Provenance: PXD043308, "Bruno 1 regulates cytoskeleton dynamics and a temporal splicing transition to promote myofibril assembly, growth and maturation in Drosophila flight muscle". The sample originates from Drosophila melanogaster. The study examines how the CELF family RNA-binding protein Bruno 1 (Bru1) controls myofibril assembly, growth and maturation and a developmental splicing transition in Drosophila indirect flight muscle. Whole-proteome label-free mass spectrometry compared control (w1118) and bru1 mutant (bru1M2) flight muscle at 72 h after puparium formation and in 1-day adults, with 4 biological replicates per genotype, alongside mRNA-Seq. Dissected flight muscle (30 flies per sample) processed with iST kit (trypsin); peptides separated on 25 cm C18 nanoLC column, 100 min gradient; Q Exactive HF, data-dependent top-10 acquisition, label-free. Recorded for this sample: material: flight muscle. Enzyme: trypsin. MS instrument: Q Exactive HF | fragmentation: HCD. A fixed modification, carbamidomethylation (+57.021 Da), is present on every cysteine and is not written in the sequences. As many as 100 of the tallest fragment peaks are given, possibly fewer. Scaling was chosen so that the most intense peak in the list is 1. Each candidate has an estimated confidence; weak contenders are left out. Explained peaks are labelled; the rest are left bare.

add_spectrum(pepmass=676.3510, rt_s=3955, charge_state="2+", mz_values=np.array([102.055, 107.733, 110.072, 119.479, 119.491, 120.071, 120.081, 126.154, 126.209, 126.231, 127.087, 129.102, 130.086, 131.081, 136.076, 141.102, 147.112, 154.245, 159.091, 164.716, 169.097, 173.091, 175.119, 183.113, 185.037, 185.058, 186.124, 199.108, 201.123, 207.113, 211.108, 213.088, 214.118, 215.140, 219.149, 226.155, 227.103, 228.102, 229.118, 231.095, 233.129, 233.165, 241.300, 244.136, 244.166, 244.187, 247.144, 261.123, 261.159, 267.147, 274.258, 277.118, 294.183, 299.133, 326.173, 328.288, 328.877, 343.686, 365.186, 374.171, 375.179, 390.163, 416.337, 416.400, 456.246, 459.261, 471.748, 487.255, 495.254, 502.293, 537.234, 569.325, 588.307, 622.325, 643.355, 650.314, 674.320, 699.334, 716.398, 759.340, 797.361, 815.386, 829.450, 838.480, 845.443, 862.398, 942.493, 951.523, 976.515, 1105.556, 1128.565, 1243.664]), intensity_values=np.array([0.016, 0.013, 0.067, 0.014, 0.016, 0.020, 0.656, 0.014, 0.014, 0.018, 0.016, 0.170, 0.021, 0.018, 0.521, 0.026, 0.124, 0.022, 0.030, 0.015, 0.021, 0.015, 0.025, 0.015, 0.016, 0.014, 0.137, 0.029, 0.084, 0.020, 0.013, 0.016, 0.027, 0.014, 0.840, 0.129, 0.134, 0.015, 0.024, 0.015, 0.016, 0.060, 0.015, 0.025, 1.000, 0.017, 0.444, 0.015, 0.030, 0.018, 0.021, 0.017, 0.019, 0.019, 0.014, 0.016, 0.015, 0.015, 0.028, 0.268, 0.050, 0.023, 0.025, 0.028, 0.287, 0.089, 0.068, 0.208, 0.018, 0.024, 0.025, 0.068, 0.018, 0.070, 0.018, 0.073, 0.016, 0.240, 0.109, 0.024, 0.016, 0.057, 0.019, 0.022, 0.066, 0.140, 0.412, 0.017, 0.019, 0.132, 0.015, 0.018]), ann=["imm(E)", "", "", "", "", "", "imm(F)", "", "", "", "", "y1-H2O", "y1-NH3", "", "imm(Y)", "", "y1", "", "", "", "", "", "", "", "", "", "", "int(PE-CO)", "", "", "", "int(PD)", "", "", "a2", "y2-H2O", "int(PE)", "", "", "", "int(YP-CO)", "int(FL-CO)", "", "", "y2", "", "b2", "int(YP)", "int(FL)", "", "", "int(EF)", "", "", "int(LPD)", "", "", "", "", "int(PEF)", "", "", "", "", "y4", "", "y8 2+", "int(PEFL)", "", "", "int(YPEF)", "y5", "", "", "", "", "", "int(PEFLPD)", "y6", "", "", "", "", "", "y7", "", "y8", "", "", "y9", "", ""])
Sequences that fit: {"FVYPEFLPDPK": "firm"}
Elemental formula: C68H94N12O17; Calculated mass: 1350.6860 Da; Intensity explained: 78%; Backbone bonds with an ion: 8 of 10; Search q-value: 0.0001; From protein: Large ribosomal subunit protein bL19m (mRpL19, Q9VHN6); Residues: 64-74; Observed mass: 1350.687 Da